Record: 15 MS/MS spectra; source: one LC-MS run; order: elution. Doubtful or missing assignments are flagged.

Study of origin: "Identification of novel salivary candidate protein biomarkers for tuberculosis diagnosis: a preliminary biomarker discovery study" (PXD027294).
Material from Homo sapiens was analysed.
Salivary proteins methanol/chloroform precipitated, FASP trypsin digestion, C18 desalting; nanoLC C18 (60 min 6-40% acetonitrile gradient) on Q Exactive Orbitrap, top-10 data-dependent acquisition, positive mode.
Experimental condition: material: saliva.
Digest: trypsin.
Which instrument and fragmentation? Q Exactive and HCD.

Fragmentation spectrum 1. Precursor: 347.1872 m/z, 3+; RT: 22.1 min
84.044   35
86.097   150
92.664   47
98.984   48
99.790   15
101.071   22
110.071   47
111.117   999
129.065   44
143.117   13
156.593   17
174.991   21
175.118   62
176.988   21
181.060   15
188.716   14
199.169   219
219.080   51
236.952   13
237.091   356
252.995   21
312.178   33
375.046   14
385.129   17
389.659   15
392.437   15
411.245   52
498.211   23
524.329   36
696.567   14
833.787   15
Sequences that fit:
#1 QC(cam)GGILVHR (0.85)
Mods: carbamidomethylation on C2 | Elemental formula: C43H74N16O12S | Protein: Kallikrein-1 (KLK1, P06870)
Fragment assignments:
y1 +R 175.118
y2 +H 312.178
y2^2 156.593
y3 +V 411.245
y4 +L 524.329
b4-H2O 385.129
b5-H2O 498.211
a1 101.071
Imm-Q-NH3 84.044
Imm-L/I 86.097
Imm-H 110.071

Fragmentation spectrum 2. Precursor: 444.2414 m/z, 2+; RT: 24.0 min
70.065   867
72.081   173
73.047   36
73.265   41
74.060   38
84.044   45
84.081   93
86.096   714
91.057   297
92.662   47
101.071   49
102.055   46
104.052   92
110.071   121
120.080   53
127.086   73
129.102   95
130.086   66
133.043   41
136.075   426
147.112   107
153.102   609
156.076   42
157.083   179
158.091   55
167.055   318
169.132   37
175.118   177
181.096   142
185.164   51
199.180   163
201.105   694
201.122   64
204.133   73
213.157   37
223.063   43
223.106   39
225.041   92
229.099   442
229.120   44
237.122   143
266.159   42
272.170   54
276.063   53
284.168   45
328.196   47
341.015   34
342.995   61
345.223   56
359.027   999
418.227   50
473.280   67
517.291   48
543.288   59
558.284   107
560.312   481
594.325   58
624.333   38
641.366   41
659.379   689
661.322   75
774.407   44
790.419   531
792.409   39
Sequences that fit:
#1 PMVSQGLR (0.99)
Mods: none | Elemental formula: C37H66N12O11S | Protein: Alpha-2-macroglobulin-like protein 1 (A2ML1, A8K2U0)
Fragment assignments:
y1 +R 175.118
y3 +GL 345.223
y4 +Q 473.280
y5 +S 560.312
y6 +V 659.379
y7 +M 790.419
b2 +PM 229.099
y1-NH3 158.091
y3-NH3 328.196
y5-NH3 543.288
y6-H2O 641.366
a2 201.105
Imm-P 70.065
Imm-V 72.081
Imm-Q-NH3 84.044
Imm-L/I 86.096
Imm-Q 101.071
Imm-M 104.052

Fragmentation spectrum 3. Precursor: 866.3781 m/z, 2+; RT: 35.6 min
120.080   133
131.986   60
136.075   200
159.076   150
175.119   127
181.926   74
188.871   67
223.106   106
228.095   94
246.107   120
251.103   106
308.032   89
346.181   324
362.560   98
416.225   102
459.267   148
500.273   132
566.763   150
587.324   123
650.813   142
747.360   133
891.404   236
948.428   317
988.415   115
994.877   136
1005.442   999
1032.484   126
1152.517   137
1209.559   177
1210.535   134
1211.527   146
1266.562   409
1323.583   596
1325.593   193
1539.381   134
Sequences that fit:
#1 SASYGGGFGGGSC(cam)QLGGGR (0.99)
Mods: carbamidomethylation on C13 | Elemental formula: C70H106N24O26S | Protein: Keratin, type I cytoskeletal 13 (KRT13, P13646)
Fragment assignments:
y1 +R 175.119
y4 +GGG 346.181
y5 +L 459.267
y6 +Q 587.324
y7 +C(cam) 747.360
y9 +GS 891.404
y10 +G 948.428
y11 +G 1005.442
y12 +F 1152.517
y14 +GG 1266.562
y15 +G 1323.583
b2 +SA 159.076
b3 +S 246.107
y11-NH3 988.415
b3-H2O 228.095
internal SY-CO 223.106
internal SY 251.103
Imm-F 120.080
Imm-Y 136.075

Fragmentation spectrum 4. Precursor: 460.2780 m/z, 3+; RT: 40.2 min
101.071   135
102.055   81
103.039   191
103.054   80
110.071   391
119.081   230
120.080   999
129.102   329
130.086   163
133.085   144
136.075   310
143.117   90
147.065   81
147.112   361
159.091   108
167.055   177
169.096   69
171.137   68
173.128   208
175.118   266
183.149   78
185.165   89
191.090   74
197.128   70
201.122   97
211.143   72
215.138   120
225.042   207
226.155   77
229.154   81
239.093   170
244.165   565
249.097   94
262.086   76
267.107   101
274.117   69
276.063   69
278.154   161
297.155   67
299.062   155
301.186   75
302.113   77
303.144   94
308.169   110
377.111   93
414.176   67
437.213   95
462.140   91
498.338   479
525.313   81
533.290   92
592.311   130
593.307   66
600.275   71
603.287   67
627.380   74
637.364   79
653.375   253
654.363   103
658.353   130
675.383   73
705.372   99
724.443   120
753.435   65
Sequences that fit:
#1 TVRPAQVEPLLR (0.99)
Mods: none | Elemental formula: C61H107N19O17 | Protein: Nicotinate phosphoribosyltransferase (NAPRT, Q6XQN6)
Fragment assignments:
y1 +R 175.118
y4 +PLL 498.338
y5 +E 627.380
b2 +TV 201.122
b5 +RPA 525.313
b6 +Q 653.375
a2 173.128
Imm-Q 101.071
Imm-E 102.055

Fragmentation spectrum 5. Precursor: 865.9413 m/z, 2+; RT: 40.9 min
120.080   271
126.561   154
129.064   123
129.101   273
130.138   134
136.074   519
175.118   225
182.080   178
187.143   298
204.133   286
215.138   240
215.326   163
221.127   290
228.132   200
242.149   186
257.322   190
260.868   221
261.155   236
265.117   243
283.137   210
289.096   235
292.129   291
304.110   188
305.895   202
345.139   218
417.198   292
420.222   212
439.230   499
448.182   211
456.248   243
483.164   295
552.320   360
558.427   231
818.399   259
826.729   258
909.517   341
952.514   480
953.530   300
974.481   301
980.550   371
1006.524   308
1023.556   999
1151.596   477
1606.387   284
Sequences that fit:
#1 ITSDYQATQK(carb)ITYR (0.90)
Mods: carbamylation on K10 | Elemental formula: C75H119N21O26 | Protein: Desmoglein-3 (DSG3, P32926)
Fragment assignments:
y1 +R 175.118
y3 +TY 439.230
y4 +I 552.320
y7 +TQK(carb) 952.514
y8 +A 1023.556
y9 +Q 1151.596
b2 +IT 215.138
b4 +SD 417.198
y8-NH3 1006.524
a2 187.143
internal TSD 304.110
Imm-Y 136.074

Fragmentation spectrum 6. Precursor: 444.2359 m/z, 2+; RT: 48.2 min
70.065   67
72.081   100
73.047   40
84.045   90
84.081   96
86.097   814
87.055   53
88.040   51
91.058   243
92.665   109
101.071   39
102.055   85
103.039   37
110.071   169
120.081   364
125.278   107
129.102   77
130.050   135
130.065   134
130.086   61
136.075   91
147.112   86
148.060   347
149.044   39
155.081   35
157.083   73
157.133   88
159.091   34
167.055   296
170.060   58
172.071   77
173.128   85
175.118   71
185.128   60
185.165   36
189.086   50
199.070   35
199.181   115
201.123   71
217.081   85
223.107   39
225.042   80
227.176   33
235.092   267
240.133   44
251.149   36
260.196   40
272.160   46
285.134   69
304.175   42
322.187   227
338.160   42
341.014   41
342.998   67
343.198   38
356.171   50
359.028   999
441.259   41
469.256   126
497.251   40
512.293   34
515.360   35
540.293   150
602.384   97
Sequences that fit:
#1 ALHFAISE (0.99)
Mods: none | Elemental formula: C41H62N10O12
Fragment assignments:
y1 +E 148.060
y2 +S 235.092
b2 +AL 185.128
b3 +H 322.187
b4 +F 469.256
b5 +A 540.293
y1-H2O 130.050
y2-H2O 217.081
b3-H2O 304.175
a2 157.133
a4 441.259
internal AIS 272.160
internal HFA 356.171
Imm-E-H2O 84.045
Imm-L/I 86.097
Imm-E 102.055
Imm-H 110.071
Imm-F 120.081

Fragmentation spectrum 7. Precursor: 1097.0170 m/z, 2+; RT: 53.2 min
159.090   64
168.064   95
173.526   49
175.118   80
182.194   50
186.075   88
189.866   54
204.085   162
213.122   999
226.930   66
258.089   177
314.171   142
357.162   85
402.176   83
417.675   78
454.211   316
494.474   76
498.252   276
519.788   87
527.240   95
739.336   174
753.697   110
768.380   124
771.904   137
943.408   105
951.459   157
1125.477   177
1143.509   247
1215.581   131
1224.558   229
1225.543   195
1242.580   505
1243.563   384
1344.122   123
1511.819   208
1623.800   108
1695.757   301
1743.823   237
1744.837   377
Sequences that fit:
#1 HYTNPSQDVTVPC(cam)PVPSTPP (0.90)
Mods: carbamidomethylation on C13 | Elemental formula: C96H145N25O32S | Protein: Immunoglobulin heavy constant alpha 1 (IGHA1, P01876)
Fragment assignments:
y2 +PP 213.122
y3 +T 314.171
y5 +PS 498.252
y9 951.459
b3 +HYT 402.176
b8 943.408
b10 +VT 1143.509
b11 +V 1242.580
b15 1695.757
b10-H2O 1125.477
b11-H2O 1224.558
b11-NH3 1225.543
internal PC(cam) 258.089
internal VPC(cam) 357.162
internal VPC(cam)P 454.211

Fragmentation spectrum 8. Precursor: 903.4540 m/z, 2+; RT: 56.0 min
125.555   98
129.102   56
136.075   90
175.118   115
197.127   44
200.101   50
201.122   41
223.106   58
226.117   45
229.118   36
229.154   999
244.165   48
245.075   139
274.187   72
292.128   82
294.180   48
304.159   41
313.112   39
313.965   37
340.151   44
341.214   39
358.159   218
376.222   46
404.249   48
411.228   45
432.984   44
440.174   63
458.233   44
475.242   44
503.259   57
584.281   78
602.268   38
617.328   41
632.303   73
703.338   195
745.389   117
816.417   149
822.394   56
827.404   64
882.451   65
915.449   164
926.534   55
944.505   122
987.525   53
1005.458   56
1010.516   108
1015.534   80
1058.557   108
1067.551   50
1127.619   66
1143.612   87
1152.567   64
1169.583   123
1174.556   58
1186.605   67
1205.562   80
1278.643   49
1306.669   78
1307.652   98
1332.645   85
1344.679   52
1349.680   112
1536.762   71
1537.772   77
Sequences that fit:
#1 EDLVYQAK(carb)LAEQAER (0.90)
Mods: carbamylation on K8 | Elemental formula: C77H124N22O28 | Protein: 14-3-3 protein epsilon (YWHAE, P62258)
Fragment assignments:
y1 +R 175.118
y2 +E 304.159
y4 +QA 503.259
y5 +E 632.303
y6 +A 703.338
y7 +L 816.417
y8 +K(carb) 987.525
y9 +A 1058.557
y10 +Q 1186.605
y11 +Y 1349.680
b2 +ED 245.075
b3 +L 358.159
y10-NH3 1169.583
y11-NH3 1332.645
b3-H2O 340.151
internal LVY 376.222
Imm-Y 136.075

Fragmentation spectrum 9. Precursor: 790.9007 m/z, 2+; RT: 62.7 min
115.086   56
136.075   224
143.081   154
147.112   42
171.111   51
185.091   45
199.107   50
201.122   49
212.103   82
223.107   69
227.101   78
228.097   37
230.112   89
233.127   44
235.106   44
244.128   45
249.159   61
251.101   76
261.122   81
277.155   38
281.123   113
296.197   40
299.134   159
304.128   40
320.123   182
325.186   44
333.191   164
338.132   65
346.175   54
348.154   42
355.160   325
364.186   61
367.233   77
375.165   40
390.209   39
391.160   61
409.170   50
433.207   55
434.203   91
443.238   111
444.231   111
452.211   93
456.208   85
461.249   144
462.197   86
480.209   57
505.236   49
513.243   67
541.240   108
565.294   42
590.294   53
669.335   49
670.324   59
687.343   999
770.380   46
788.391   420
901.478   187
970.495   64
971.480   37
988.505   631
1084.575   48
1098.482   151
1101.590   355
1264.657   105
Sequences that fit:
#1 AASSYLSLTPEQWK (0.99)
Mods: none | Elemental formula: C72H109N17O23
Fragment assignments:
y1 +K 147.112
y2 +W 333.191
y3 +Q 461.249
y4 +E 590.294
y5 +P 687.343
y6 +T 788.391
y7 +L 901.478
y8 +S 988.505
y9 +L 1101.590
y10 +Y 1264.657
b2 +AA 143.081
b3 +S 230.112
b5 +SY 480.209
y3-H2O 443.238
y5-H2O 669.335
y5-NH3 670.324
y6-H2O 770.380
y8-H2O 970.495
y8-NH3 971.480
y9-NH3 1084.575
b3-H2O 212.103
b4-H2O 299.134
b5-H2O 462.197
a2 115.086
a5 452.211
internal TP-CO 171.111
internal TP 199.107
internal LS 201.122
internal SY-CO 223.107
internal PE 227.101
internal YL-CO 249.159
internal SY 251.101
internal YL 277.155
internal SSY-H2O 320.123
internal SSY 338.132
internal SYL-H2O 346.175
internal PEQ 355.160
internal SYL 364.186
internal ASSY 409.170
internal TPEQ 456.208
internal PEQW 541.240
Imm-Y 136.075

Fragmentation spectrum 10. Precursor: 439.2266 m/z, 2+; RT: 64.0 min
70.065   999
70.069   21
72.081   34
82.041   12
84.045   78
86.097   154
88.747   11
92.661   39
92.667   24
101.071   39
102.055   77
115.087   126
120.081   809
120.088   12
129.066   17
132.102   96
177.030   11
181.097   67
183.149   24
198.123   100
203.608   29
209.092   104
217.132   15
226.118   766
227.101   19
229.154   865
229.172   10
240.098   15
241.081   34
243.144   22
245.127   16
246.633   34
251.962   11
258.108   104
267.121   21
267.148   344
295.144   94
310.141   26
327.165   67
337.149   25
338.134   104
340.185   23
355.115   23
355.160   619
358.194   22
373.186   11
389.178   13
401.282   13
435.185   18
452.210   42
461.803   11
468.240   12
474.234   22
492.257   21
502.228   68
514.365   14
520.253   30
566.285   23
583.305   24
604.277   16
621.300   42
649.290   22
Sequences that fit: no peptide assigned

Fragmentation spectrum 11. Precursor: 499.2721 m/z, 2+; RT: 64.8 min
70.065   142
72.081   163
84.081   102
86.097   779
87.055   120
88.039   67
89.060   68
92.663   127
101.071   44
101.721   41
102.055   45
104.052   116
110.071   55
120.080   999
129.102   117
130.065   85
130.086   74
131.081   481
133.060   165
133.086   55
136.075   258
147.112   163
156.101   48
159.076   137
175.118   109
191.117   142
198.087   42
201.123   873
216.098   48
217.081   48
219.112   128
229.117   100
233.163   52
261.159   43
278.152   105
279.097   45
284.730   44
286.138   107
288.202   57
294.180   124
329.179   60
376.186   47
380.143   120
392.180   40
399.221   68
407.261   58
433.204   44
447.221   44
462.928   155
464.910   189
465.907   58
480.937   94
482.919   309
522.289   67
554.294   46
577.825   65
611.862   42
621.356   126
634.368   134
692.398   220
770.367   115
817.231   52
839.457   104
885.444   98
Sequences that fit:
#1 SAFAVDLFK (0.99)
Mods: none | Elemental formula: C48H72N10O13 | Protein: Serpin B5 (SERPINB5, P36952)
Fragment assignments:
y1 +K 147.112
y2 +F 294.180
y3 +L 407.261
y4 +D 522.289
y5 +V 621.356
y6 +A 692.398
y7 +F 839.457
b2 +SA 159.076
y1-H2O 129.102
y1-NH3 130.086
a2 131.081
a3 278.152
internal AF-CO 191.117
internal DL-CO 201.123
internal AF 219.112
internal DL 229.117
internal LF-CO 233.163
internal LF 261.159
internal AVD 286.138
internal DLF 376.186
internal AVDL 399.221
internal FAVD 433.204
Imm-V 72.081
Imm-K-NH3 84.081
Imm-L/I 86.097
Imm-D 88.039
Imm-F 120.080

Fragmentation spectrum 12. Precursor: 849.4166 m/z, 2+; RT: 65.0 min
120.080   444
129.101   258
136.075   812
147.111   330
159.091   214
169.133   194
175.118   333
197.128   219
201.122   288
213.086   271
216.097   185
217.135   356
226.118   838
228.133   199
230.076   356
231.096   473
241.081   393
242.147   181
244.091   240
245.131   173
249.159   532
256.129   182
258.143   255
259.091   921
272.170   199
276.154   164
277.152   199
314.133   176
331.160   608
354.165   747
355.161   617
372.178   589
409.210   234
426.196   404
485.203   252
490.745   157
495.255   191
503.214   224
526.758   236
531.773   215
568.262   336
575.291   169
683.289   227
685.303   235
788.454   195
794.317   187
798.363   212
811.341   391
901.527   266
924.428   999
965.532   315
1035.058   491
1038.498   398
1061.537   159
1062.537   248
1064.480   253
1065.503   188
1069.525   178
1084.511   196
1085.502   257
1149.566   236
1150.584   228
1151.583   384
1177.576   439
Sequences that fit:
#1 EELMLRLQDYEEK selected as M+2 (0.98)
Mods: none | Elemental formula: C73H118N18O26S | Protein: Ezrin (EZR, P15311)
Fragment assignments:
y1 +K 147.111
y2 +E 276.154
y4 +YE 568.262
y5 +D 683.289
y6 +Q 811.341
y7 +L 924.428
b2 +EE 259.091
b3 +L 372.178
b4 +M 503.214
y1-H2O 129.101
y2-H2O 258.143
y6-NH3 794.317
y8-H2O 1062.537
y8-H2O^2 531.773
b2-H2O 241.081
b3-H2O 354.165
b4-H2O 485.203
a2 231.096
Imm-Y 136.075

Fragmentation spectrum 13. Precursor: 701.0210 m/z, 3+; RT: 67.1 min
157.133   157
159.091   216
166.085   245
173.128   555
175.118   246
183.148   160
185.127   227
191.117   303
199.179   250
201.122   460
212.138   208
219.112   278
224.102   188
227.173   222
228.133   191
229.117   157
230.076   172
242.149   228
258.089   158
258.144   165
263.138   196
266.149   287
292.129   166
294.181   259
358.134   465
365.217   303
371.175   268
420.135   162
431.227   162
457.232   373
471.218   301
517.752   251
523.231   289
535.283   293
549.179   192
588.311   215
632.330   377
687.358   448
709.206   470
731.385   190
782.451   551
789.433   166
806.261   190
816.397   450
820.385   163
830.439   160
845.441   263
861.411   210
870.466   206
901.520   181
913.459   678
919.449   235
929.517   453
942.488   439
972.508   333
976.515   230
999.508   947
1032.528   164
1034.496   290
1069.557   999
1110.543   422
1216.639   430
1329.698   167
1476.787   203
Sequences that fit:
#1 N(deam)NQLVAGYLQGPNVNLEEK (0.55)
#2 NN(deam)QLVAGYLQGPNVNLEEK (0.45)
The peaks do not settle the modification site.
Protein: Interleukin-1 receptor antagonist protein (IL1RN, P18510)
Fragment assignments (best match):
y5 632.330
y6 +V 731.385
y7 +N 845.441
y8 +P 942.488
y9 +G 999.508
b2 +N(deam)N 230.076
b3 +Q 358.134
b4 +L 471.218
b8 861.411
y2-H2O 258.144
y10-NH3 1110.543
internal VAG 228.133
internal AGY 292.129

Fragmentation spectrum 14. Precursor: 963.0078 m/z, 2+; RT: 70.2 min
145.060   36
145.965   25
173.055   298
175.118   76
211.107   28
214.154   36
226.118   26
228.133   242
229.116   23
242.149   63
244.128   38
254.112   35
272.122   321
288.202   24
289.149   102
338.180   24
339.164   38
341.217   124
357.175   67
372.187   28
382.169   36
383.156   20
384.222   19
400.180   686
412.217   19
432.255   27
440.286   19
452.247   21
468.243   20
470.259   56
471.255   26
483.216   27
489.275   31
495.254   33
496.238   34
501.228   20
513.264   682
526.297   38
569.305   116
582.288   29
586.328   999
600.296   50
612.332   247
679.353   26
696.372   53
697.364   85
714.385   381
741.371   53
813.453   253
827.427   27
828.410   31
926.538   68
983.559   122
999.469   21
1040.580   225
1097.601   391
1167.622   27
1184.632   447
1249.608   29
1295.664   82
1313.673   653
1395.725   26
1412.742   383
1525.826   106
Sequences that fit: no reliable match

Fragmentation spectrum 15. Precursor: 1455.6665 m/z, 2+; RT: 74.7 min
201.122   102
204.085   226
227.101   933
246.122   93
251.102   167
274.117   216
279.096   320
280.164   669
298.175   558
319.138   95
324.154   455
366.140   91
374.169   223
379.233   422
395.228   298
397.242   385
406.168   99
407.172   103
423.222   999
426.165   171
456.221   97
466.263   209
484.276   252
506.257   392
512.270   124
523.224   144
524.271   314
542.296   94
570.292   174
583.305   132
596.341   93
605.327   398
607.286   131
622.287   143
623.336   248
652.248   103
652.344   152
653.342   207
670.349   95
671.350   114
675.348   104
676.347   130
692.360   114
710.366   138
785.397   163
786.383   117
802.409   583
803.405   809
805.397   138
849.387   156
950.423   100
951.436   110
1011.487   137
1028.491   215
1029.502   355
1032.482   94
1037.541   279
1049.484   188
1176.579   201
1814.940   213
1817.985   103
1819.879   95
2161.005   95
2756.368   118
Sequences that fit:
#1 NSFEGSAIPEHPEFSTFNPESVHGHR selected as M+1 (0.60)
Fragment assignments:
y4 506.257
y5 +V 605.327
y6 +S 692.360
b10 1032.482
y7-H2O 803.405